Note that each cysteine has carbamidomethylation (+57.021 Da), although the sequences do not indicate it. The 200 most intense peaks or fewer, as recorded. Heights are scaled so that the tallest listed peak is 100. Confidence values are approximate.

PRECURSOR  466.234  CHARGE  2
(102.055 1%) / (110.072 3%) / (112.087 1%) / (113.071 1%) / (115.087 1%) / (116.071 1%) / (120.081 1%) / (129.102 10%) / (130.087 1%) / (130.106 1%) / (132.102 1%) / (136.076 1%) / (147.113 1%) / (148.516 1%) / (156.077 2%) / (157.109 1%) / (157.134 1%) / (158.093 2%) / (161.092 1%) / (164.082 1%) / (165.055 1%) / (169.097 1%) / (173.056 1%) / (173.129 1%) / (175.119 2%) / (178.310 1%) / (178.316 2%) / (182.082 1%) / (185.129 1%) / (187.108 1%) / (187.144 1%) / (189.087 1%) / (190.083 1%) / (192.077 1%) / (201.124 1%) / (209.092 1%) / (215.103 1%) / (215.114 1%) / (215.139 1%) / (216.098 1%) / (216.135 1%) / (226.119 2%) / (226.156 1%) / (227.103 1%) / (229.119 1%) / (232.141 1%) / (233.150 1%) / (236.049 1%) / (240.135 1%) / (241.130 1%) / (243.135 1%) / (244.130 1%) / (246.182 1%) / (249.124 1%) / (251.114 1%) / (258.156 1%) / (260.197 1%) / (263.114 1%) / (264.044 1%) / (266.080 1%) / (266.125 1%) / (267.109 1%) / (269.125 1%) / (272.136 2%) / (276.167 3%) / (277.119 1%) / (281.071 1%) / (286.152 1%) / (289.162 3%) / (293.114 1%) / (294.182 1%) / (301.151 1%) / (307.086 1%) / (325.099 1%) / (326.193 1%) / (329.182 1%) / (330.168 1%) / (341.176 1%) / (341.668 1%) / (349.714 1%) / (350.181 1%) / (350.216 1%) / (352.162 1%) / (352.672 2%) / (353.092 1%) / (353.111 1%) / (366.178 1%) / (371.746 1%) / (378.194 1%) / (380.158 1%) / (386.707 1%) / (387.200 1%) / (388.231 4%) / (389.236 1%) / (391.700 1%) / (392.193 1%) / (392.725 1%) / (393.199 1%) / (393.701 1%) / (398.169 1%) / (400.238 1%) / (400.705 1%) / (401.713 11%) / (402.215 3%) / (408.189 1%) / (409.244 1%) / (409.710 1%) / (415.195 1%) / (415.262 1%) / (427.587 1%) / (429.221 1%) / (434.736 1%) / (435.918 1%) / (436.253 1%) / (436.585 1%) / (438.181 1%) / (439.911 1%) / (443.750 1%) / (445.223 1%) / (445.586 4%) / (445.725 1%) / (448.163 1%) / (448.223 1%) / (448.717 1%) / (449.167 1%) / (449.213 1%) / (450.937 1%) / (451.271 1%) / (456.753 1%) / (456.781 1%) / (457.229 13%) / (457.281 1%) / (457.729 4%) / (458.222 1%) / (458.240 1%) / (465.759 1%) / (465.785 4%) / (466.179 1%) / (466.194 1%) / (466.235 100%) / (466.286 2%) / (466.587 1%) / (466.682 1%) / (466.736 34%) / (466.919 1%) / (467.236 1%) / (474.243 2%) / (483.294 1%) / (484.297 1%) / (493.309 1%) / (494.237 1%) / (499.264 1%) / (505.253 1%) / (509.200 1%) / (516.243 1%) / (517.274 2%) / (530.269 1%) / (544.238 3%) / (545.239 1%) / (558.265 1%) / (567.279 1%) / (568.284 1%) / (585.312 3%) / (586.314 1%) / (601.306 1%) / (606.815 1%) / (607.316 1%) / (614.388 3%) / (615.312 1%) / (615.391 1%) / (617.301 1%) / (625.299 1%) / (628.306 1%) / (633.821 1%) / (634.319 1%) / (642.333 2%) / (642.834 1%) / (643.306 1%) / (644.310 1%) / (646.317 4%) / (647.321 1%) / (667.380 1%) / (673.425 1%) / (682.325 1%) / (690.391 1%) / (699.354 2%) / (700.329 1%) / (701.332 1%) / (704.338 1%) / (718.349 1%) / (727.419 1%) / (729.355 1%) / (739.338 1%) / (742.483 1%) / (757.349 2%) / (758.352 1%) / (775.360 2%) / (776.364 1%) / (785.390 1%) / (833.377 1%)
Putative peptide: EREEVGGR, secure, 99%
PTMs: none
Chemical formula: C36H62N14O15
Theoretical neutral mass: 930.4519 Da
Cleavages seen: 7 of 7
Protein match: Prenylcysteine oxidase 1 (PCYOX1, Q9UHG3)
Position in protein: 67-74
Species: Homo sapiens
Precursor neutral mass: 930.453 Da
Cleavage: one end was not made by the enzyme
Order not shown by the fragments: none
Peak labels: a1 = 102.055, R-NH3 immonium = 112.087, y1-H2O = 157.109, y1-NH3 = 158.093, y1 = 175.119, y2-NH3 = 215.114, y2 = 232.141, a2 = 258.156, b2-NH3 = 269.125, y3-NH3 = 272.136, b2 = 286.152, y3 = 289.162, a3 = 387.200, y4 = 388.231, y4 M+1 = 389.236, y7-NH3++ = 393.199, y7-NH3++ M+1 = 393.701, b3-NH3 = 398.169, y7++ = 401.713, y7++ M+1 = 402.215, b3 = 415.195, p-H2O++ = 457.229, p-H2O++ M+1 = 457.729, p++ = 466.235, y5-H2O = 499.264, a4 = 516.243, y5 = 517.274, b4 = 544.238, b4 M+1 = 545.239, a5 = 615.312, b5-H2O = 625.299, y6-H2O = 628.306, b5 = 643.306, b5 M+1 = 644.310, y6 = 646.317, y6 M+1 = 647.321, b6 = 700.329, b6 M+1 = 701.332, a7 = 729.355, b7-H2O = 739.338, b7 = 757.349, b7 M+1 = 758.352, y7-NH3 = 785.390

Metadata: Organism of origin: Homo sapiens. Immunoprecipitation with anti-THP+EHP antibody; urea denaturation, TCEP reduction, chloroacetamide alkylation, PNGase F deglycosylation, trypsin/LysC or chymotrypsin digestion, C18 cleanup; Orbitrap Fusion Lumos (CID or EThcD) or Exploris 480 with FAIMS. Proteins were subjected to digestion with chymotrypsin. MS2 fragmentation method: HCD.